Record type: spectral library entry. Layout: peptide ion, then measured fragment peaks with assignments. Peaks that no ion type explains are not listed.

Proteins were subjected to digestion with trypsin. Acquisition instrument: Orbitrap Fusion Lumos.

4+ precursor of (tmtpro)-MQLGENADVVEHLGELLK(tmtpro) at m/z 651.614
301.114 7 int(GEN)
305.214 7 whole tag
366.177 6 int(VEH)
380.192 4 int(EHL)
436.253 36 b(1)
443.213 5 int(DVVE)
451.319 100 y(1)
557.351 15 y(7)^2
564.313 75 b(2)
564.400 31 y(2)
649.399 6 a(3)
677.396 28 b(3)
677.485 13 y(3)
720.939 8 y(10)^2
734.417 24 b(4)
778.457 10 y(11)^2
806.531 6 y(4)
863.457 16 b(5)
863.552 33 y(5)
963.973 11 b(15)^2
976.632 14 y(6)
1113.693 4 y(7)
Confidence: high

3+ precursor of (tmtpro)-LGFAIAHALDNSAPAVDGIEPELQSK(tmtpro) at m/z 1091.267
110.071 15 H immonium
169.097 5 int(AP)
209.103 5 int(AH)
227.102 5 int(EP)
268.164 6 int(PAV)
305.214 5 whole tag
340.185 5 int(IEP)
383.191 13 int(PAVD)
418.298 10 b(1)
440.213 7 int(PAVDG)
451.319 19 y(1)
503.297 12 y(6)^2
507.805 41 b(7)^2
538.351 44 y(2)
543.323 55 b(8)^2
553.297 5 int(PAVDGI)
599.865 21 b(9)^2
622.387 10 b(3)
649.382 8 y(3)-17
657.379 42 b(10)^2
666.409 31 y(3)
693.424 27 b(4)
714.400 29 b(11)^2
748.910 41 b(12)-18^2
757.916 37 b(12)^2
779.497 23 y(4)
784.429 56 b(13)-18^2
793.434 31 b(13)^2
806.507 33 b(5)
841.962 7 b(14)^2
843.966 5 y(13)^2
868.969 5 b(15)-17^2
908.533 7 y(5)
927.015 7 b(16)^2
984.527 8 b(17)^2
986.611 5 a(7)
1005.587 100 y(6)
1013.037 9 b(18)^2
1014.604 19 b(7)
1085.641 10 b(8)
1116.620 11 y(7)-18
1134.105 5 b(20)^2
1134.627 30 y(7)
1198.726 6 b(9)
1304.734 19 y(9)
1313.751 8 b(10)
1419.764 12 y(10)
1427.794 6 b(11)
1514.829 5 b(12)
1518.824 5 y(11)
1567.850 6 b(13)-18
1568.855 7 b(13)-18 isotope
1585.860 13 b(13)
1686.922 20 y(13)
Confidence: high

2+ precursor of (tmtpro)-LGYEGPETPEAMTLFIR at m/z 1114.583
288.203 12 y(2)
305.215 15 whole tag
390.302 37 a(1)
418.297 94 b(1)
475.317 32 b(2)
548.351 16 y(4)
610.386 30 a(3)
638.380 38 b(3)
767.425 77 b(4)
824.444 29 b(5)
851.479 39 y(7)
1050.543 27 b(7)
1077.580 57 y(9)
1105.573 18 prec-18^2
1151.584 49 b(8)
1178.617 49 y(10)
1404.706 31 y(12)
1461.738 100 y(13)
1590.770 37 y(14)
1753.835 16 y(15)
1810.872 64 y(16)
Confidence: high

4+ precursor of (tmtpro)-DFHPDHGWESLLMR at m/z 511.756
110.071 53 H immonium
120.081 32 F immonium
175.119 21 y(1)
306.159 18 y(2)
351.840 29 b(6)^3
419.242 53 y(3)
420.240 100 b(1)
555.766 34 b(7)^2
567.310 34 b(2)
619.358 75 y(5)
704.366 46 b(3)
748.401 38 y(6)
916.452 22 b(5)
Confidence: high

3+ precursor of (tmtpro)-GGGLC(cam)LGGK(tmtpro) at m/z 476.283
305.214 10 whole tag
362.235 13 b(1)
419.256 8 b(2)
448.283 17 a(3)
451.318 23 y(1)
508.340 33 y(2)
561.367 32 a(4)
565.361 100 y(3)
589.361 81 b(4)
678.446 15 y(4)
721.397 16 a(5)
749.390 43 b(5)
Confidence: high

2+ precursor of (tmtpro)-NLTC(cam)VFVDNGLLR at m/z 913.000
175.119 67 y(1)
271.177 24 y(2)-17
305.215 18 whole tag
532.337 25 b(2)
572.351 53 y(5)
670.343 23 y(6)-17
864.500 21 a(5)
892.492 33 b(5)
904.006 40 prec-18^2
904.496 100 prec-17^2
933.507 24 y(8)
1192.627 24 y(10)
1293.672 26 y(11)
1406.774 32 y(12)
Confidence: high